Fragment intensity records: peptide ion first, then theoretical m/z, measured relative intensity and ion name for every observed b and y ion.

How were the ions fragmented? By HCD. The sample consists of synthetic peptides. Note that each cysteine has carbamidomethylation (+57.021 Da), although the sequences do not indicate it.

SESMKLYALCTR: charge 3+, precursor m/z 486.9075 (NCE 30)
175.12=298 (y1),
217.08=520 (b2),
275.14=92 (y4^2+),
276.17=121 (y2),
304.11=68 (b3),
436.20=757 (y3),
512.78=376 (y8^2+),
549.28=662 (y4),
578.30=38 (y9^2+),
620.32=845 (y5),
621.82=540 (y10^2+),
676.33=177 (b6),
686.34=133 (y11^2+),
783.38=1000 (y6),
839.40=72 (b7),
896.47=633 (y7),
910.43=106 (b8),
1024.56=138 (y8)

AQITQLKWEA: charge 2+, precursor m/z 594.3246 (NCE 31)
200.10=1000 (b2),
219.10=13 (y2),
313.19=127 (b3),
405.18=66 (y3),
414.23=42 (b4),
533.27=236 (y4),
542.29=43 (b5),
549.80=46 (b9^2+),
646.36=143 (y5),
655.38=69 (b6),
774.41=71 (y6),
783.47=20 (b7),
875.46=266 (y7),
969.55=79 (b8),
988.55=197 (y8)

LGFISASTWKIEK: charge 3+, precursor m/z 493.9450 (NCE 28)
147.11=90 (y1),
171.11=204 (b2),
276.16=41 (y2),
318.18=204 (b3),
352.21=13 (y5^2+),
389.24=41 (y3),
402.73=16 (y6^2+),
446.25=70 (y7^2+),
481.77=110 (y8^2+),
517.33=38 (y4),
525.28=742 (y9^2+),
581.83=512 (y10^2+),
655.36=345 (y11^2+),
683.87=1000 (y12^2+),
703.41=61 (y5),
804.46=60 (y6),
891.49=158 (y7),
962.53=93 (y8),
1049.56=291 (y9),
1091.59=17 (b10),
1162.65=32 (y10)

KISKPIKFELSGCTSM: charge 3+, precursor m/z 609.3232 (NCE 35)
150.06=1000 (y1),
237.09=626 (y2),
242.19=115 (b2),
329.22=84 (b3),
334.23=6 (b6^2+),
338.14=38 (y3),
398.28=32 (b7^2+),
457.31=168 (b4),
471.81=21 (b8^2+),
536.33=50 (b9^2+),
592.87=59 (b10^2+),
636.39=66 (b11^2+),
664.90=128 (b12^2+),
667.45=67 (b6),
744.92=73 (b13^2+),
838.96=21 (b15^2+),
942.61=11 (b8),
1071.66=17 (b9),
1184.74=12 (b10),
1271.77=11 (b11)

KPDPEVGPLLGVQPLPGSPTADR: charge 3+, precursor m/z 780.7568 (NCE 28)
175.12=70 (y1),
226.15=82 (b2),
341.18=29 (b3),
400.70=421 (y8^2+),
457.24=30 (y9^2+),
467.26=57 (b9^2+),
505.77=153 (y10^2+),
523.80=69 (b10^2+),
552.31=258 (b11^2+),
559.28=171 (y5),
569.80=35 (y11^2+),
601.84=83 (b12^2+),
665.87=142 (b13^2+),
703.34=73 (y7),
714.40=110 (b14^2+),
723.37=48 (b7),
800.39=936 (y8),
913.47=88 (y9),
933.50=151 (b9),
990.54=35 (b20^2+),
1010.53=1000 (y10),
1046.59=125 (b10),
1058.06=311 (y21^2+),
1103.61=386 (b11),
1138.59=100 (y11),
1202.68=196 (b12),
1330.74=217 (b13),
1540.87=29 (b15)

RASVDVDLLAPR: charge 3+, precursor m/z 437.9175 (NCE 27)
136.59=4 (y2^2+),
158.09=5 (b3^2+),
172.11=2 (y3^2+),
175.12=106 (y1),
207.63=2 (b4^2+),
228.15=7 (b2),
228.65=28 (y4^2+),
265.14=21 (b5^2+),
272.17=196 (y2),
285.19=29 (y5^2+),
314.67=37 (b6^2+),
315.18=34 (b3),
342.71=2 (y6^2+),
343.21=779 (y3),
372.19=36 (b7^2+),
414.25=104 (b4),
428.73=14 (b8^2+),
456.29=1000 (y4),
485.27=2 (b9^2+),
529.27=855 (b5),
569.38=279 (y5),
628.34=178 (b6),
684.40=240 (y6),
743.37=989 (b7),
783.47=11 (y7),
856.45=265 (b8),
898.50=3 (y8),
969.54=5 (b9)

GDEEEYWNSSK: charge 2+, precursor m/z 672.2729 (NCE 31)
147.11=115 (y1),
173.06=628 (b2),
234.14=203 (y2),
302.10=363 (b3),
321.18=426 (y3),
392.68=25 (y6^2+),
431.14=150 (b4),
435.22=730 (y4),
560.18=84 (b5),
621.30=958 (y5),
723.25=40 (b6),
784.36=1000 (y6),
909.33=19 (b7),
913.41=855 (y7),
1042.45=499 (y8),
1171.49=106 (y9)